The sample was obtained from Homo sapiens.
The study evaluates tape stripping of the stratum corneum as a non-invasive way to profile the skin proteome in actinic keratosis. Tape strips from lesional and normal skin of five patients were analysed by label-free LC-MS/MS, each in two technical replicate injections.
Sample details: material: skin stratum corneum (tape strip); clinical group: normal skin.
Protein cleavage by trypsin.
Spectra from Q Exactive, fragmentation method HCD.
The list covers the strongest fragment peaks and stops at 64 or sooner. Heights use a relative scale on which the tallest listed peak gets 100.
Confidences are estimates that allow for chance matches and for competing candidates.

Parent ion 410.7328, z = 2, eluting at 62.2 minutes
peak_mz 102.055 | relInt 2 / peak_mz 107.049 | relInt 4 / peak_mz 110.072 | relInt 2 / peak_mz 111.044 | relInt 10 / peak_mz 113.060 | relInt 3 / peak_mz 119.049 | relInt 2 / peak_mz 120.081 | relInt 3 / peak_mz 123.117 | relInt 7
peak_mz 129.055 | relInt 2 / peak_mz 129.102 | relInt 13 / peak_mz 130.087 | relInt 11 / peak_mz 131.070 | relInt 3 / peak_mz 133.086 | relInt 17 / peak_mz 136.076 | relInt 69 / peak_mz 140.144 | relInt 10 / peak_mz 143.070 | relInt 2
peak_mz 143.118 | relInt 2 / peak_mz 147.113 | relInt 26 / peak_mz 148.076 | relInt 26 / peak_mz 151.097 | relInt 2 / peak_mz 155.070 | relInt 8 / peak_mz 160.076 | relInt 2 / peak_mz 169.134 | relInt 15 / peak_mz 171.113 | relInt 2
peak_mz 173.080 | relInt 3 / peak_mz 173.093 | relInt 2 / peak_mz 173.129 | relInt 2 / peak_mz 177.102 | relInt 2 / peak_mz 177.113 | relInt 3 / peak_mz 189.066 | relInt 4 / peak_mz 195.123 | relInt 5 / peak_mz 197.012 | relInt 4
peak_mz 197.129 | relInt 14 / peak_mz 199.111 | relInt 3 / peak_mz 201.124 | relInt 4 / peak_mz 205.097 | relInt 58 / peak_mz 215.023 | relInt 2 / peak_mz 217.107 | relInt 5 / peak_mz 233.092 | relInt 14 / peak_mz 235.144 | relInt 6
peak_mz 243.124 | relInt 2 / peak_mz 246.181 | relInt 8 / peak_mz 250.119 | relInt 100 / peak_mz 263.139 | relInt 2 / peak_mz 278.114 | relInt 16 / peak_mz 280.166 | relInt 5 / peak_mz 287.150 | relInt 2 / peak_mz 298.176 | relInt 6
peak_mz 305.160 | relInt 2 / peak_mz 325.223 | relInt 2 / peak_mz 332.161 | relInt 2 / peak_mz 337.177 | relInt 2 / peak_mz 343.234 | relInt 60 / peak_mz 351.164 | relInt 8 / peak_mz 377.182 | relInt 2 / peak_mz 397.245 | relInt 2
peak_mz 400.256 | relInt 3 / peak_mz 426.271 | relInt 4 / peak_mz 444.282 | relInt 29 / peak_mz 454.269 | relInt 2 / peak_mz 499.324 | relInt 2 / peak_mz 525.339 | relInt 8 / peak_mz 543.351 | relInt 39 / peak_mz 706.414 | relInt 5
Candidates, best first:
* (+57.02)-GYVTPVK 0.85
Mods: carbamidomethylation on the N-terminus
Calculated monoisotopic mass: 819.4491 Da
Error: +2.4 ppm
Matched intensity: 65%
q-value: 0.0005
Measured neutral mass: 819.451 Da
Residues whose order the peaks leave open: none
Identified fragments:
147.11 → y1
246.18 → y2
343.23 → y3
444.28 → y4
543.35 → y5
706.41 → y6
278.11 → b2
377.18 → b3
129.10 → y1-H2O
130.09 → y1-NH3
325.22 → y3-H2O
426.27 → y4-H2O
525.34 → y5-H2O
250.12 → a2
169.13 → int PV-CO
173.13 → int VT-CO
197.13 → int PV
201.12 → int VT
235.14 → int YV-CO
263.14 → int YV
280.17 → int VTP-H2O
298.18 → int VTP
397.25 → int VTPV
136.08 → Y immonium